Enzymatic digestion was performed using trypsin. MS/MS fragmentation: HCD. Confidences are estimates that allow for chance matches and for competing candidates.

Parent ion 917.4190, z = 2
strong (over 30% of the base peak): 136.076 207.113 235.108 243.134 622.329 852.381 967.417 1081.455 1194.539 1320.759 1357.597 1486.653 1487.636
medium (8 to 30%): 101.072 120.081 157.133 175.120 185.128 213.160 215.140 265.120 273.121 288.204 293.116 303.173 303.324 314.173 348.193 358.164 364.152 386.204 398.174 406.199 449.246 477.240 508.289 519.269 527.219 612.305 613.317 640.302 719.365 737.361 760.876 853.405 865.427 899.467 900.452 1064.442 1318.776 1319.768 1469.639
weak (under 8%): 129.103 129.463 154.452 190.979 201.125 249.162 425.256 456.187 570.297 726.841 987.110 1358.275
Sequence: YAIEYLNDDDNGYIR
P(correct): 0.99
Calculated mass: 1832.8217 Da
Error: +0.9 ppm
Matched intensity: 69%
Bond coverage: 12 of 14
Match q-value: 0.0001
Neutral mass: 1832.823 Da
Peak identities:
| m/z | ion |
|---|---|
| 136.076 | immonium Y |
| 157.133 | int(AI-CO) |
| 175.120 | y1 |
| 185.128 | int(AI) |
| 207.113 | a2 |
| 215.140 | int(IE-CO) |
| 235.108 | b2 |
| 243.134 | int(IE) |
| 265.120 | int(EY-CO) |
| 288.204 | y2 |
| 293.116 | int(EY) |
| 314.173 | int(AIE) |
| 348.193 | b3 |
| 406.199 | int(IEY) |
| 477.240 | b4 |
| 508.289 | y4 |
| 612.305 | a5 |
| 622.329 | y5 |
| 640.302 | b5 |
| 737.361 | y6 |
| 852.381 | y7 |
| 967.417 | y8 |
| 1064.442 | y9-NH3 |
| 1081.455 | y9 |
| 1194.539 | y10 |
| 1357.597 | y11 |
| 1469.639 | y12-NH3 |
| 1486.653 | y12 |